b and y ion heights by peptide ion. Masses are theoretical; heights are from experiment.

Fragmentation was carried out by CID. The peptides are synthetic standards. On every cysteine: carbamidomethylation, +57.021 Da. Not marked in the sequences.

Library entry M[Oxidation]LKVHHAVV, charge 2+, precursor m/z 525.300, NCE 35
217.155:2 y2,
261.127:3 b2,
381.708:5 b6(2+),
417.226:46 b7(2+),
425.251:6 y4,
451.782:2 y8(2+),
466.760:100 b8(2+),
488.290:3 b4,
562.310:2 y5,
625.349:6 b5,
661.378:2 y6,
762.408:3 b6,
789.473:3 y7,
833.445:4 b7

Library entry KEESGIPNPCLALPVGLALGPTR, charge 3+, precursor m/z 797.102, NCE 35
373.219:8 y3,
430.241:24 y4,
490.798:15 y10(2+),
543.325:8 y5,
547.340:2 y11(2+),
582.859:1 y12(2+),
613.298:2 b11(2+),
614.362:7 y6,
639.401:2 y13(2+),
644.325:17 b6,
648.816:10 b12(2+),
705.358:42 b13(2+),
727.446:4 y7,
767.942:9 y15(2+),
784.468:6 y8,
831.930:2 b16(2+),
855.421:2 b8,
873.490:8 y17(2+),
883.536:1 y9,
888.472:5 b17(2+),
923.990:10 b18(2+),
980.589:100 y10,
1002.059:1 y20(2+),
1009.043:18 b20(2+),
1093.673:4 y11,
1108.093:1 b22(2+),
1164.710:3 y12,
1296.625:1 b12,
1409.709:7 b13

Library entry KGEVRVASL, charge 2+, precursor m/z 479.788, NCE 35
186.124:4 b2,
219.134:17 y2,
285.672:3 b5(2+),
290.171:2 y3,
315.166:8 b3,
335.206:3 b6(2+),
370.724:28 b7(2+),
389.239:2 y4,
414.235:26 b4,
545.341:18 y5,
570.336:7 b5,
644.409:50 y6,
669.404:5 b6,
740.441:13 b7,
773.452:29 y7,
827.473:3 b8,
830.473:100 y8

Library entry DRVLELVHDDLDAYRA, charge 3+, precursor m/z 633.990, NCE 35
272.135:1 b2,
354.687:1 y6(2+),
409.219:5 y3,
413.245:1 b7(2+),
469.714:3 y8(2+),
480.257:35 y4,
481.775:33 b8(2+),
484.288:6 b4,
538.244:94 y9(2+),
539.288:44 b9(2+),
587.778:14 y10(2+),
595.283:21 y5,
596.801:59 b10(2+),
613.330:28 b5,
644.320:8 y11(2+),
653.344:14 b11(2+),
708.367:23 y6,
710.857:34 b12(2+),
726.414:25 b6,
746.376:6 b13(2+),
765.383:8 y13(2+),
814.918:10 y14(2+),
823.394:26 y7,
825.483:100 b7,
827.907:6 b14(2+),
905.958:4 b15(2+),
938.421:58 y8,
962.542:1 b8,
1075.480:14 y9

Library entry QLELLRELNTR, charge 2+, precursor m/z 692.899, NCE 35
503.294:57 y4,
507.806:100 y8(2+),
632.336:29 y5,
882.504:29 b7

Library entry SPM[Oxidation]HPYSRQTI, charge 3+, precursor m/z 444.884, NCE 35
132.102:1 y1,
185.092:4 b2,
233.150:3 y2,
235.097:2 b4(2+),
332.127:1 b3,
365.155:3 b6(2+),
408.671:12 b7(2+),
432.732:100 y7(2+),
469.186:23 b4,
501.262:6 y8(2+),
517.309:2 y4,
550.751:2 b9(2+),
566.239:8 b5,
574.779:36 y9(2+),
601.275:9 b10(2+),
604.341:14 y5,
623.306:39 y10(2+),
767.405:2 y6,
864.457:6 y7

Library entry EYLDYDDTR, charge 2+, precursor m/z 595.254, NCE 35
175.119:6 y1,
253.614:2 y4(2+),
276.167:28 y2,
293.113:18 b2,
335.146:3 y5(2+),
391.194:25 y3,
392.659:6 y6(2+),
406.197:14 b3,
449.201:42 y7(2+),
506.221:99 y4,
521.224:11 b4,
530.733:11 y8(2+),
669.284:91 y5,
684.288:6 b5,
784.311:100 y6,
799.314:4 b6,
897.395:28 y7,
914.341:13 b7,
1015.389:6 b8,
1060.458:6 y8

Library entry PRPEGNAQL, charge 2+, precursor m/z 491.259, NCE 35
254.161:16 b2,
260.160:4 y2,
326.164:1 b6(2+),
331.198:1 y3,
361.683:13 b7(2+),
425.712:100 b8(2+),
480.257:4 b4,
651.321:5 b6,
722.358:16 b7,
728.357:15 y7,
850.417:4 b8

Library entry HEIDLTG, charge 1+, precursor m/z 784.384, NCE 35
267.109:15 b2,
380.193:13 b3,
495.220:44 b4,
518.282:4 y5,
608.304:100 b5,
647.325:1 y6,
709.352:67 b6

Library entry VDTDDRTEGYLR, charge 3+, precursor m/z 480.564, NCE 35
215.103:10 b2,
316.150:1 b3,
431.177:2 b4,
447.743:2 y7(2+),
466.701:3 b8(2+),
505.257:11 y8(2+),
508.288:7 y4,
562.770:12 y9(2+),
613.294:100 y10(2+),
670.807:40 y11(2+)

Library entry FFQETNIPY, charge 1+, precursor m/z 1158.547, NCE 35
552.245:2 b4,
653.293:2 b5,
767.336:5 b6,
880.420:100 b7,
977.473:2 b8

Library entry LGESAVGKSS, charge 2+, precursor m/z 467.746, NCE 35
171.113:14 b2,
193.082:12 y2,
274.656:4 y6(2+),
300.155:17 b3,
321.177:7 y3,
371.708:4 b8(2+),
378.198:81 y4,
382.693:4 y8(2+),
387.187:12 b4,
411.204:4 y9(2+),
415.224:23 b9(2+),
458.225:100 b5,
477.267:46 y5,
548.304:25 y6,
557.293:35 b6,
614.314:4 b7,
635.336:36 y7,
742.409:29 b8,
764.378:14 y8,
821.400:13 y9,
829.441:15 b9

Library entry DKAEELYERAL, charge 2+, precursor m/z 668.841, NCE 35
244.129:8 b2,
287.129:2 b5(2+),
315.166:11 b3,
359.240:21 y3,
425.203:2 b7(2+),
444.209:12 b4,
488.283:32 y4,
489.724:7 b8(2+),
511.761:1 y8(2+),
547.280:2 y9(2+),
567.775:48 b9(2+),
573.251:13 b5,
603.293:36 b10(2+),
611.327:46 y10(2+),
651.346:78 y5,
686.336:21 b6,
764.430:75 y6,
849.399:14 b7,
893.473:71 y7,
978.441:11 b8,
1022.515:74 y8,
1093.552:100 y9,
1134.543:2 b9

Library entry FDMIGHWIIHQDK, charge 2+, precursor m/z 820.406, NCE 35
262.140:5 y2,
263.103:4 b2,
390.198:9 y3,
394.143:14 b3,
444.197:2 b7(2+),
507.227:4 b4,
527.257:37 y4,
538.785:5 y8(2+),
564.249:4 b5,
567.296:11 y9(2+),
623.838:9 y10(2+),
625.811:12 b10(2+),
640.341:28 y5,
689.840:100 b11(2+),
701.308:28 b6,
746.872:7 y12(2+),
747.353:68 b12(2+),
753.425:23 y6,
887.387:26 b7,
939.505:40 y7,
1000.471:30 b8,
1076.564:18 y8,
1113.555:42 b9,
1133.585:51 y9,
1246.669:4 y10,
1250.614:21 b10,
1378.672:7 b11